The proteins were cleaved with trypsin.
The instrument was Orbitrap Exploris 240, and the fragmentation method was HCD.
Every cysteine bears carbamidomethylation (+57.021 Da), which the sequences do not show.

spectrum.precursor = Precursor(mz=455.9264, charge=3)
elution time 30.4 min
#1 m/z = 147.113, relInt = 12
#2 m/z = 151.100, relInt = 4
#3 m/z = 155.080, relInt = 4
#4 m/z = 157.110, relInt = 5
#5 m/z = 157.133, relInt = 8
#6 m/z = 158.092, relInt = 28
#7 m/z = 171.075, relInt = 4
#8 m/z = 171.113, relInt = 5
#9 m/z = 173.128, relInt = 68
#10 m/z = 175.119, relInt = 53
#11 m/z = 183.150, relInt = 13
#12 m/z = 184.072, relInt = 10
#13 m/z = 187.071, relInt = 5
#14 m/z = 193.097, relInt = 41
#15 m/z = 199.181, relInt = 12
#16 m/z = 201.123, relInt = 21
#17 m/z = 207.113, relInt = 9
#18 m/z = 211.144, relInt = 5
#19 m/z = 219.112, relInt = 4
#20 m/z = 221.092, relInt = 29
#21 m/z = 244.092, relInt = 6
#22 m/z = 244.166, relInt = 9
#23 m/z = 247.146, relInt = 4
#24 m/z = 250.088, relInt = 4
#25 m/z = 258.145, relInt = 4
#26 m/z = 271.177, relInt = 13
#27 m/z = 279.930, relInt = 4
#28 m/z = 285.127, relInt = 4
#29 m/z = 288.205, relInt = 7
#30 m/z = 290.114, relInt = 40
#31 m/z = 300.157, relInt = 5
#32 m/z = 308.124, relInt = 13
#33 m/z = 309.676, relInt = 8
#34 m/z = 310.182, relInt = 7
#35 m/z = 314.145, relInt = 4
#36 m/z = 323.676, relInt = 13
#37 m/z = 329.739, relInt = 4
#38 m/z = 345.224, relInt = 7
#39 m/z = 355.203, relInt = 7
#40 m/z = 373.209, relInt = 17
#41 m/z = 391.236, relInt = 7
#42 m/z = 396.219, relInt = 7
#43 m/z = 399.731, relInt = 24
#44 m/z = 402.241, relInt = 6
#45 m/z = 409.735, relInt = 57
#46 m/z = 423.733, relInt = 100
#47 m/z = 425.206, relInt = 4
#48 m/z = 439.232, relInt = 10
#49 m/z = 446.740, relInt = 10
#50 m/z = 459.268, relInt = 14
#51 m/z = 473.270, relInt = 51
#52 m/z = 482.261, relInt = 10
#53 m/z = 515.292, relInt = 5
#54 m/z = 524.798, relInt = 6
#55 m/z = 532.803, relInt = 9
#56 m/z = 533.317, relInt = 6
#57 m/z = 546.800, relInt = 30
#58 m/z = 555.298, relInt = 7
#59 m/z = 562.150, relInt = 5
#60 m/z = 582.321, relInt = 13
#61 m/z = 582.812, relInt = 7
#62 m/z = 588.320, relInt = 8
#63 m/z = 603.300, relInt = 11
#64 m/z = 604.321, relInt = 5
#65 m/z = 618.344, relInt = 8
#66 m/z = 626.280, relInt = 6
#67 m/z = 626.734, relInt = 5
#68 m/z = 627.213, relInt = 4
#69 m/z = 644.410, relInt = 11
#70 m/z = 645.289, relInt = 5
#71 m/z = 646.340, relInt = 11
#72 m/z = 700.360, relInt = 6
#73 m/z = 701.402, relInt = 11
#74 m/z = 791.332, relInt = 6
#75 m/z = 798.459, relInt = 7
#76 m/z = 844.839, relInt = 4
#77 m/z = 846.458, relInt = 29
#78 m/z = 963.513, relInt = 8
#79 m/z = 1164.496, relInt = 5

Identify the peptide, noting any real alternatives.
1. SLGTRPPHVFAIA (99%)

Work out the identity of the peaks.
173.128 = a2 | 201.123 = b2 | 258.145 = b3 | 355.203 = b7 2+ | 423.733 = b8 2+ | 473.270 = b9 2+ | 515.292 = b5 | 546.800 = b10 2+ | 582.321 = b11 2+ | 846.458 = b8

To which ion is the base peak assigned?
The ion b8 2+ gives the peak at m/z 423.733; it corresponds to the first 8 residues (SLGTRPPH), charge 2+.